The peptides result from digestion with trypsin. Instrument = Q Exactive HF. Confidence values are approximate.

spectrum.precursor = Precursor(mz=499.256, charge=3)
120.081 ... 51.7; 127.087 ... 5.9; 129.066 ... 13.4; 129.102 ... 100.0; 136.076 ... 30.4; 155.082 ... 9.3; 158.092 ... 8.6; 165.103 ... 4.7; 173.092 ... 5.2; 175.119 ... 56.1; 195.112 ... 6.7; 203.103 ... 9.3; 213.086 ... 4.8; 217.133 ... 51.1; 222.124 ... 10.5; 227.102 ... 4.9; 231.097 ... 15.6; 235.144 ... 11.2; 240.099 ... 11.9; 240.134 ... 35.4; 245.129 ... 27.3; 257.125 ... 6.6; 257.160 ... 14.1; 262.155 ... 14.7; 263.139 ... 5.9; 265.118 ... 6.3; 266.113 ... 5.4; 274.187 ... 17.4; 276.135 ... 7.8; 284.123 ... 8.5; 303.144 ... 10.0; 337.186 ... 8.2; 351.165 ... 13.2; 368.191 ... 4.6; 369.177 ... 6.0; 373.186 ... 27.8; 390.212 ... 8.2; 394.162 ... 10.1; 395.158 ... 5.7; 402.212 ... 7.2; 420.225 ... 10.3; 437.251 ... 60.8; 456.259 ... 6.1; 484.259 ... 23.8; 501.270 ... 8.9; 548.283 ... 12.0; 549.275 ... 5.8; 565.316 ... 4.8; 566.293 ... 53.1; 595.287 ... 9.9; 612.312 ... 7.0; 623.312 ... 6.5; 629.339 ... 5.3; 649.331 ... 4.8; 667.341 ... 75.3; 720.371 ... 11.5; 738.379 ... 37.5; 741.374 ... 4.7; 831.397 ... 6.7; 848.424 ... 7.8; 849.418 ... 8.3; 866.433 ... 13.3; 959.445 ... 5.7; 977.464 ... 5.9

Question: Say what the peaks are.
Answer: y(1) at 175.119, y(2) at 274.187, y(3) at 437.251, y(4) at 566.293, y(5) at 667.341, y(6) at 738.379, y(7) at 866.433, y(1)-NH3 at 158.092, y(2)-NH3 at 257.160, y(3)-NH3 at 420.225, y(4)-H2O at 548.283, y(5)-H2O at 649.331, y(6)-H2O at 720.371, y(7)-H2O at 848.424, y(7)-NH3 at 849.418, y(8)-NH3 at 977.464, b(2)-H2O at 240.134, b(3)-H2O at 337.186, b(4)-H2O at 484.259, b(5)-H2O at 612.312, int(AT-H2O) at 155.082, int(AT) at 173.092, int(TE-CO) at 203.103, int(TE-H2O) at 213.086, int(PF-CO) at 217.133, int(TE) at 231.097, int(YV-CO) at 235.144, int(PF) at 245.129, int(QQ) at 257.125, int(YV) at 263.139, int(FQ) at 276.135, int(PFQ) at 373.186, int(TEY) at 394.162, immonium F at 120.081, immonium Y at 136.076

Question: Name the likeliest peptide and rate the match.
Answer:
1. EKPFQQATEYVR (confidence 99%)

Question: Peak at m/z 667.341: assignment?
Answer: Peak m/z 667.341 -> y(5): the last 5 residues (TEYVR), charge 1+.

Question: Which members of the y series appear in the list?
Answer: y1, y2, y3, y4, y5, y6 and y7.

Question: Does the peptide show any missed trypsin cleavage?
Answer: No, none.